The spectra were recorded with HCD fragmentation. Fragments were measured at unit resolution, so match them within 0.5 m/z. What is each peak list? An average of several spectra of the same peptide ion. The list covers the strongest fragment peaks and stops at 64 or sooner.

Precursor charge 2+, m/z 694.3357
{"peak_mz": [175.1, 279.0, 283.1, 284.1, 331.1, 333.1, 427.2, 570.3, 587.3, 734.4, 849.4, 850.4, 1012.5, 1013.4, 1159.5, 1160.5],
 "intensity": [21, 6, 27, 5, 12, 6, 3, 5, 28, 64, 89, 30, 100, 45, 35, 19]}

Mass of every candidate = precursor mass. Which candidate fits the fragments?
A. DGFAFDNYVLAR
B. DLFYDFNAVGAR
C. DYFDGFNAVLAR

DLFYDFNAVGAR (B). Counting the matched b and y ions gives 2 for A, 6 for B and 2 for C.

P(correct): 0.99
Peak identities: [(175.1, "y1"), (570.3, "y6-NH3"), (587.3, "y6"), (734.4, "y7"), (849.4, "y8"), (850.4, "y8 13C"), (1012.5, "y9"), (1013.4, "y9 13C"), (1159.5, "y10"), (1160.5, "y10 13C")]